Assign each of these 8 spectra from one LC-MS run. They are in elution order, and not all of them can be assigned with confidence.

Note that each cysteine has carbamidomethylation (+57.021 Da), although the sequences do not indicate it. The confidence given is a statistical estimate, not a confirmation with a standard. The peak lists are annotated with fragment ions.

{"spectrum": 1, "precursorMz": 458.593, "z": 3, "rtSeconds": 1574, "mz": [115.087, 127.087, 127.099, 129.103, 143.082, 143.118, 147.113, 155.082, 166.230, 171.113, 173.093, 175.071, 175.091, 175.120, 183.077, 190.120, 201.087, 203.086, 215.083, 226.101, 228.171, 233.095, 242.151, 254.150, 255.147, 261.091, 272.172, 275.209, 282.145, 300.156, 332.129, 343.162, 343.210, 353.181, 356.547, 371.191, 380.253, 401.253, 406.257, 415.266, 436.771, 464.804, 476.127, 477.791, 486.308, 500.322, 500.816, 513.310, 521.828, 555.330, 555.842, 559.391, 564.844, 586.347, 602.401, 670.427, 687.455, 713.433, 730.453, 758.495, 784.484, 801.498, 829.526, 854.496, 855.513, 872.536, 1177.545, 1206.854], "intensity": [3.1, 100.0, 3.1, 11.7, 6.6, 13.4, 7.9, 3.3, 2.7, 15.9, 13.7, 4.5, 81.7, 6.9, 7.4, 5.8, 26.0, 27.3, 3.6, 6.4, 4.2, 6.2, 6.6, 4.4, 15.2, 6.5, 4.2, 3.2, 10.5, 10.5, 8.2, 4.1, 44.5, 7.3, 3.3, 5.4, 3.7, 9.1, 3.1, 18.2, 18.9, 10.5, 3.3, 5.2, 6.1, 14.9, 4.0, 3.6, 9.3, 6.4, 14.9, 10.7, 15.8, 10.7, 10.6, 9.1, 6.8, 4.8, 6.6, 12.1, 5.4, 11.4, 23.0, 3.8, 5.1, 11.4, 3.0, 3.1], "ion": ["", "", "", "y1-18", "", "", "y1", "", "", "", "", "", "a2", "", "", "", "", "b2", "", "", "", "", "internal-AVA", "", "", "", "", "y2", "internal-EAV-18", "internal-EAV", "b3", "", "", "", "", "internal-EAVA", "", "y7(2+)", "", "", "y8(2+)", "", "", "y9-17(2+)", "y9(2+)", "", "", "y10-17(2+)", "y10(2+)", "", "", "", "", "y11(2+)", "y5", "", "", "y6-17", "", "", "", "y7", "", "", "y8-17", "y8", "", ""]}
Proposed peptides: {"AMEAVAAQGK(carb)VKK": "70%", "AMEAVAAQGKVK(carb)K": "10%"}
These differ only in where the modification sits.

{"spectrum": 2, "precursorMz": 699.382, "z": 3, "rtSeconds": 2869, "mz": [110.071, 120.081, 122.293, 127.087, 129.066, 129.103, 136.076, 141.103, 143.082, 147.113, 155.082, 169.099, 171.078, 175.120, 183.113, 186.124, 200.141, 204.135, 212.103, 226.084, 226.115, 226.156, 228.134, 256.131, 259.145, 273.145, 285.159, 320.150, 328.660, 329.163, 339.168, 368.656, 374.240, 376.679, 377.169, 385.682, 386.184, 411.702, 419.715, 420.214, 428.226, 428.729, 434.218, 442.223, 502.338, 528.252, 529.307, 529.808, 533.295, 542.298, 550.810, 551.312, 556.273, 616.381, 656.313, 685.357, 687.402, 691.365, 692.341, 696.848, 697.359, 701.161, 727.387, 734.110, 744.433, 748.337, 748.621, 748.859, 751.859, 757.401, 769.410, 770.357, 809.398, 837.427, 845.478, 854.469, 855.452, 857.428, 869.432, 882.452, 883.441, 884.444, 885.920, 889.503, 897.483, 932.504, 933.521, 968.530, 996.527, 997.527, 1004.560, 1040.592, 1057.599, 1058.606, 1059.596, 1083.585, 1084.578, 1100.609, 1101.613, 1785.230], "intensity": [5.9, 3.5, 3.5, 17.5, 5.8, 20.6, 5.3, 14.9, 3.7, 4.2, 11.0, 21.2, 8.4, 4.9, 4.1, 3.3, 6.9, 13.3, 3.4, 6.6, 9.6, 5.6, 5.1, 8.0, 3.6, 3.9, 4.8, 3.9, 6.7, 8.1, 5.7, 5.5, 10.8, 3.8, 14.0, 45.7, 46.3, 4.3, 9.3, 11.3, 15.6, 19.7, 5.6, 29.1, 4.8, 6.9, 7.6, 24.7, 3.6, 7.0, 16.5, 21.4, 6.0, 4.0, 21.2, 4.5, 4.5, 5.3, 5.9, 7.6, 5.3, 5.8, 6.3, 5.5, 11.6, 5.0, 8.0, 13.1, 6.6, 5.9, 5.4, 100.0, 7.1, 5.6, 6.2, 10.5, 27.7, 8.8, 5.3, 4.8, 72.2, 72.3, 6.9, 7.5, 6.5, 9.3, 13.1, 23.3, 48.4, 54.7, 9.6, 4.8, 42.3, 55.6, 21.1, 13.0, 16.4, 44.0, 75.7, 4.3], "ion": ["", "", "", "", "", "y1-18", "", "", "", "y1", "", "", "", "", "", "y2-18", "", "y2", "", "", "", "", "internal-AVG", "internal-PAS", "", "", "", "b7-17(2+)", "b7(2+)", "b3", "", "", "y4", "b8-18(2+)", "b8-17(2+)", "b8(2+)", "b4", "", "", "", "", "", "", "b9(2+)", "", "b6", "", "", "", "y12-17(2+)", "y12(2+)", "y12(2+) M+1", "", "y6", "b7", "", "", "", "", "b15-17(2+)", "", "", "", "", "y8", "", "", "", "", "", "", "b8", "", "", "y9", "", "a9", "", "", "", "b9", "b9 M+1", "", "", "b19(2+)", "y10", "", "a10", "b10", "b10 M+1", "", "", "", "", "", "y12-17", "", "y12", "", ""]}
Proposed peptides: {"DGRGAAQNIIPASTGAAK(carb)AVGK": "40%"}

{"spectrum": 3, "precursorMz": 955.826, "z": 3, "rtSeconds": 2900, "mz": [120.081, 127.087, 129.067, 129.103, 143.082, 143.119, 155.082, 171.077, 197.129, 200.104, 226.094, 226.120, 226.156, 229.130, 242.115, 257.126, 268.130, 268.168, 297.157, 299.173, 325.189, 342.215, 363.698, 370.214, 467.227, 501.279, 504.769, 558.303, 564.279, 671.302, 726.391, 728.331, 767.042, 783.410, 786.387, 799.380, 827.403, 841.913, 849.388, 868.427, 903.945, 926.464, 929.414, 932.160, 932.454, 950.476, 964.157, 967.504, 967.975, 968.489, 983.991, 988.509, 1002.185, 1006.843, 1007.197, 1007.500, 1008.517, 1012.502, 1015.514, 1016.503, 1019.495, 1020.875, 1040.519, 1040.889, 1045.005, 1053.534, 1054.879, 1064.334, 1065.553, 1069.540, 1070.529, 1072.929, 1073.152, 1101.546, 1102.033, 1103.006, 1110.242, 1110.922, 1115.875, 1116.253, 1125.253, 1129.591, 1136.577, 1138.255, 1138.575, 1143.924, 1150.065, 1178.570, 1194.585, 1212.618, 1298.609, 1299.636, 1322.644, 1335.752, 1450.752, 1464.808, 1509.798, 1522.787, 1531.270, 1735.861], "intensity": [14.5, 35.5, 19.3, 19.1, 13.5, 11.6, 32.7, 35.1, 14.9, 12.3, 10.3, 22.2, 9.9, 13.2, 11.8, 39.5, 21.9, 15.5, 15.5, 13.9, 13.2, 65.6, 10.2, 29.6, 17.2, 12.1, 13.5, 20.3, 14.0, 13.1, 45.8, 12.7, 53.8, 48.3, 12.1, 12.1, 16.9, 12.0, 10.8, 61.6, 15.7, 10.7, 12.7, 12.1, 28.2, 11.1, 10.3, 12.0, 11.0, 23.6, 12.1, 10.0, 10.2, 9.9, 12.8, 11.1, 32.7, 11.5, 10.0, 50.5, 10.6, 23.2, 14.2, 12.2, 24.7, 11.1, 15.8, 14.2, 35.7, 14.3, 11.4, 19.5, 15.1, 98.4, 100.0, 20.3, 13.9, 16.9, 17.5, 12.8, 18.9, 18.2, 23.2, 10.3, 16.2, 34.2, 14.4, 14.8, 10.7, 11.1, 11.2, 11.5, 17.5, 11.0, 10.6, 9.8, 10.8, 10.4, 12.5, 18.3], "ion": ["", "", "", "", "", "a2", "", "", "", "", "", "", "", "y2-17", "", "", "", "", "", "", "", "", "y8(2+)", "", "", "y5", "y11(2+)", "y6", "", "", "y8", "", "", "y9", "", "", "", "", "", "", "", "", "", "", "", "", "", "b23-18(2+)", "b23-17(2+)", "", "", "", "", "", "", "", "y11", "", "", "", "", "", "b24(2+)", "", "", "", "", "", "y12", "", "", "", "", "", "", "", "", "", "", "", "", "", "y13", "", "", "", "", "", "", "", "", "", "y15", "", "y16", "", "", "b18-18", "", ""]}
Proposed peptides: {"GLTGPIGPPGPAGAPGDKGEAGPQGPAGPTGAR picked at isotope +3": "90%"}

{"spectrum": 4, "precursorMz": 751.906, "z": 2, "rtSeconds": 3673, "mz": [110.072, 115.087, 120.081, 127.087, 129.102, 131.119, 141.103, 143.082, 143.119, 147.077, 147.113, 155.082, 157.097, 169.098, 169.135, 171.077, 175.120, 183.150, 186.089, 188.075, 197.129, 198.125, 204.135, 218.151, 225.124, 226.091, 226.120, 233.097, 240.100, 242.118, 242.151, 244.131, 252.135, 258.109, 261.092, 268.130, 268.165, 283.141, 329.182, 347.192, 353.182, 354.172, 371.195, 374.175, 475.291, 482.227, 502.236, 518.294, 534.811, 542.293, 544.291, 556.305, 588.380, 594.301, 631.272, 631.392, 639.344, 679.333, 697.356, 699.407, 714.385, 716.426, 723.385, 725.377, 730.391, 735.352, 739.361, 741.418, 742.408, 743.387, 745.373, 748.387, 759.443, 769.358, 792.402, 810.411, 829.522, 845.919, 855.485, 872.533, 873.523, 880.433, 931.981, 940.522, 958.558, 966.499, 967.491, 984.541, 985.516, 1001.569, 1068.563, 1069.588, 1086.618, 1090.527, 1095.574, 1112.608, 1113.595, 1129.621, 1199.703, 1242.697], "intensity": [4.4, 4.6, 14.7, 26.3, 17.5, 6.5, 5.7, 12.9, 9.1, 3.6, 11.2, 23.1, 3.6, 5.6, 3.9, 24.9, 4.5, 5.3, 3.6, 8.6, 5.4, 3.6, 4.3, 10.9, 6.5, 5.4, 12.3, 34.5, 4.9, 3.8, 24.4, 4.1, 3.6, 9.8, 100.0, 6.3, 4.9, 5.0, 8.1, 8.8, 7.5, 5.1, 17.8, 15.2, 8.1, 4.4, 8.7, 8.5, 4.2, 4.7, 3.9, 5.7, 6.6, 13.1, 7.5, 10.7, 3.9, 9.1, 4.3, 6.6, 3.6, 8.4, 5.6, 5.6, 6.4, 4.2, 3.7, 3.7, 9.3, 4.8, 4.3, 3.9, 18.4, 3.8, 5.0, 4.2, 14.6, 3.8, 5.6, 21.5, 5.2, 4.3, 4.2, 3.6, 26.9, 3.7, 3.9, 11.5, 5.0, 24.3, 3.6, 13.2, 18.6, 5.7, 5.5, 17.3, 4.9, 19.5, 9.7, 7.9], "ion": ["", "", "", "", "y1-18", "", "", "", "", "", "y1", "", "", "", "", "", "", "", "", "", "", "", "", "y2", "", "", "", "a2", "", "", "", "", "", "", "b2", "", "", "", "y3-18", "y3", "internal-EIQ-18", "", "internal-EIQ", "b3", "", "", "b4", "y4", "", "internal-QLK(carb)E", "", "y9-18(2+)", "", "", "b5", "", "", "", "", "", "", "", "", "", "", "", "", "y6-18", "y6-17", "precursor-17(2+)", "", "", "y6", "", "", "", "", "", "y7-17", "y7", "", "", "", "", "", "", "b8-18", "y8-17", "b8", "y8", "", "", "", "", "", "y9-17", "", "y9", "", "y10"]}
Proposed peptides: {"MEIQEIQLK(carb)EAK": "45%", "MELQEIQLK(carb)EAK": "45%"}
Leucine and isoleucine cannot be told apart here.

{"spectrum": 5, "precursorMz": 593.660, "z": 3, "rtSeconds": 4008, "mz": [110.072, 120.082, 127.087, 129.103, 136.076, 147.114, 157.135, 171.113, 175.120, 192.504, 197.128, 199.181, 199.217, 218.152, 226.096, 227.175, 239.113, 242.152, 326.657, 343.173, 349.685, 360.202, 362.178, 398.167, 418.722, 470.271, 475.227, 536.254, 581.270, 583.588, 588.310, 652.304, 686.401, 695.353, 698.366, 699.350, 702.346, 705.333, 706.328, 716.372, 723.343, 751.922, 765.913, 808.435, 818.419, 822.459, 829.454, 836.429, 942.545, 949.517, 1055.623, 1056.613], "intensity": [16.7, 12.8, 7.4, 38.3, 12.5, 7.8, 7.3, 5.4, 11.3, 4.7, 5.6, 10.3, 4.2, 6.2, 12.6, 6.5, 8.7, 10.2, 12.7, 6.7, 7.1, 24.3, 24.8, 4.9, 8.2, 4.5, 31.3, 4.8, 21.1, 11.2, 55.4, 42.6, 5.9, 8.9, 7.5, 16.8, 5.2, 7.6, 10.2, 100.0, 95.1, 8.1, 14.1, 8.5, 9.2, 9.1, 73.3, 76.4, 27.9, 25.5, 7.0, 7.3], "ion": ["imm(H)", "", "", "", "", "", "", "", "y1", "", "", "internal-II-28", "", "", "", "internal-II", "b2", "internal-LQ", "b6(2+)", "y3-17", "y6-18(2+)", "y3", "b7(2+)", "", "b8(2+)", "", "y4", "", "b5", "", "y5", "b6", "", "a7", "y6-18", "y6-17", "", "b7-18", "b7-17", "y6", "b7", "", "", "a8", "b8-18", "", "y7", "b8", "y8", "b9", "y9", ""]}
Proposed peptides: {"HTVENAAIILQIDNAR picked at isotope +1": "99%"}

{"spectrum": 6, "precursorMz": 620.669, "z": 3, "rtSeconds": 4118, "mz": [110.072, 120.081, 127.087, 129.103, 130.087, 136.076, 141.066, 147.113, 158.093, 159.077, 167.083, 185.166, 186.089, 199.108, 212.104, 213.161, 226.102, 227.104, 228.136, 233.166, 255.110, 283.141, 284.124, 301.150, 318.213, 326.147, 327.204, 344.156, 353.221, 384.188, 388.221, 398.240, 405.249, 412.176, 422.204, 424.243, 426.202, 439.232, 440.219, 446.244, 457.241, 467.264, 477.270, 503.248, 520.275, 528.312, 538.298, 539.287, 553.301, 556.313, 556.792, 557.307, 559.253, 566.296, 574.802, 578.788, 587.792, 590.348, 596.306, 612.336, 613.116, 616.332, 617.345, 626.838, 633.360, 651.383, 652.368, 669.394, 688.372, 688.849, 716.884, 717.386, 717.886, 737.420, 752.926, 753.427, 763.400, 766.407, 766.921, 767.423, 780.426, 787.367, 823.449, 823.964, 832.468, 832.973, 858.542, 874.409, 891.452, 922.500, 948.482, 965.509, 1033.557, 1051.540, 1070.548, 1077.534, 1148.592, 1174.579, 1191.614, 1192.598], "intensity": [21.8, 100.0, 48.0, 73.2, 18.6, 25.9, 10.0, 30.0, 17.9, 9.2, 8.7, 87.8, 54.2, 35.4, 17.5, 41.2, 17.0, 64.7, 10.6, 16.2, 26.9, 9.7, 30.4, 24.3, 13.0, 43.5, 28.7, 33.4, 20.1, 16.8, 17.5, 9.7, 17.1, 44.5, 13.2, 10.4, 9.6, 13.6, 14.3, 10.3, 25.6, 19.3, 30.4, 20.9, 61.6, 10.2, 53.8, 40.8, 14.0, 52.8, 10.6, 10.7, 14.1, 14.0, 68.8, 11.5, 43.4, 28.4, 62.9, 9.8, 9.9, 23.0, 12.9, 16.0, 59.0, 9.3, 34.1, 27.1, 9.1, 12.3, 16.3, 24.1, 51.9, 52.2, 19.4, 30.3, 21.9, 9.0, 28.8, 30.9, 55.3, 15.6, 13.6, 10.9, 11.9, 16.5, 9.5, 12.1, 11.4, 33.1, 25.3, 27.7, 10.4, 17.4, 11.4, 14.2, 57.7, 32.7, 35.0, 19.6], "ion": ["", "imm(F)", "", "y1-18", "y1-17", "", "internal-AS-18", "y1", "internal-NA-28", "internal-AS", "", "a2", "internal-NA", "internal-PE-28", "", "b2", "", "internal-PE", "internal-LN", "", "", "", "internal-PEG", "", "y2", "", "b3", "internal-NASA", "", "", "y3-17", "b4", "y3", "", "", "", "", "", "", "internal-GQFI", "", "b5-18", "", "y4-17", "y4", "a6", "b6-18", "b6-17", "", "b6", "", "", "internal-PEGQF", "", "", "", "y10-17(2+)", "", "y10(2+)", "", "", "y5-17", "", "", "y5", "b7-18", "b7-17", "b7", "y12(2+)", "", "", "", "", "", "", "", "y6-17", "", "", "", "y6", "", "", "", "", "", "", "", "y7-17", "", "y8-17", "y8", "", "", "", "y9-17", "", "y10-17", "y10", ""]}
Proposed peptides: {"VLNASAIPEGQFIDSK(carb)K": "90%"}

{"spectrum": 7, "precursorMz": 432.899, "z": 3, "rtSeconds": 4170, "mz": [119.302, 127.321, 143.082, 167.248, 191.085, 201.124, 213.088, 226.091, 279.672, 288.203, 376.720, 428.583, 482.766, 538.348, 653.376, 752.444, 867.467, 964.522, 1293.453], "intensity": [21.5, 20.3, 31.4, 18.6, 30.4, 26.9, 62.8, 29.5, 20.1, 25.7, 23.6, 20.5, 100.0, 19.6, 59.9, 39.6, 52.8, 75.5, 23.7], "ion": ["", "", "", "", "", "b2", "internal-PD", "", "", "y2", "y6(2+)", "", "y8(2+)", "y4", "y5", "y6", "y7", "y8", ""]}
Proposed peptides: {"ISMPDVDLHLR picked at isotope +1": "99%"}

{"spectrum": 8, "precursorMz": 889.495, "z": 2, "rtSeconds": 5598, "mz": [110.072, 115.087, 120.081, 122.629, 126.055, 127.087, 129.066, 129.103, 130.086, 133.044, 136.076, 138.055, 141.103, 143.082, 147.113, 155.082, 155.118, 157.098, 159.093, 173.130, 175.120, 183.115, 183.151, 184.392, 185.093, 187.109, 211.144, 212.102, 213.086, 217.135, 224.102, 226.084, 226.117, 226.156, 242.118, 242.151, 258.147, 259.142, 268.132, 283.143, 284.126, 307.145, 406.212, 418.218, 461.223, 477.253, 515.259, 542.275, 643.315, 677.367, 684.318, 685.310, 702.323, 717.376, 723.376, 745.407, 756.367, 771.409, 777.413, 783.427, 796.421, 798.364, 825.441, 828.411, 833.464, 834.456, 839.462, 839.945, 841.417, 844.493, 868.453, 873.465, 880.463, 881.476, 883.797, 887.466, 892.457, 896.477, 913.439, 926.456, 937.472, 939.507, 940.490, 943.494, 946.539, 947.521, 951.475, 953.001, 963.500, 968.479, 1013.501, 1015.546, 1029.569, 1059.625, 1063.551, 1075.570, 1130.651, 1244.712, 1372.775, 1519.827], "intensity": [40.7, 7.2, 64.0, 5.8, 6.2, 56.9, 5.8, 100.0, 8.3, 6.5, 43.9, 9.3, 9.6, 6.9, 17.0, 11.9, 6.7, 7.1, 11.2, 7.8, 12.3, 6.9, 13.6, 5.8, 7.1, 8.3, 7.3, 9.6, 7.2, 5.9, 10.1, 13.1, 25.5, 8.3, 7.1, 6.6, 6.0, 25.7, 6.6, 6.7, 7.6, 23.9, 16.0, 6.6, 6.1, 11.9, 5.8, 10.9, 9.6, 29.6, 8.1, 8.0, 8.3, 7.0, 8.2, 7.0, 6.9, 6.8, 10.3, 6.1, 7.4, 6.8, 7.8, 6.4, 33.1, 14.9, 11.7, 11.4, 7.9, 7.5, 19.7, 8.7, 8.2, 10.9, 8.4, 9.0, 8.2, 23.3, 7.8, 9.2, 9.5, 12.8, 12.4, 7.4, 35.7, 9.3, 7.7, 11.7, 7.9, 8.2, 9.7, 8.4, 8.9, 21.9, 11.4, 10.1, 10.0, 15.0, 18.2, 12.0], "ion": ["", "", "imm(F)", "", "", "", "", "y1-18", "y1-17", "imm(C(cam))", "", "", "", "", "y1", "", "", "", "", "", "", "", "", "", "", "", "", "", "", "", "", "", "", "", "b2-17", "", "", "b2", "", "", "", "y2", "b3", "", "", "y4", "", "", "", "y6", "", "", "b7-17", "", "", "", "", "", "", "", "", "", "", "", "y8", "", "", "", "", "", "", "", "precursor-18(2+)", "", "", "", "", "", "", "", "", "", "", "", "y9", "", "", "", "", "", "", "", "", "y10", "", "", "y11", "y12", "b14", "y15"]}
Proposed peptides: {"SK(carb)FGANAILGVSLAVCK": "90%"}

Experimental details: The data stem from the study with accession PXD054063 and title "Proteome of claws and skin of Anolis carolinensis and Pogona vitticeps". Species in the dataset: Anolis carolinensis and Pogona vitticeps. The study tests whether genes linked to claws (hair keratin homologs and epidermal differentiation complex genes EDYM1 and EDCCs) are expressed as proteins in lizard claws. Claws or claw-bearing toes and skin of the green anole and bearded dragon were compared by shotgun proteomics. Tissue lysed in urea/thiourea/CHAPSO/DTT at 70 °C, homogenized, reduced, alkylated, SP3 bead cleanup, trypsin/LysC digestion, SPE; nano-LC Ultimate 3000 with Orbitrap Exploris 480 and FAIMS. The digest was prepared with trypsin. Fragmentation by HCD; spectra measured on Orbitrap Exploris 480.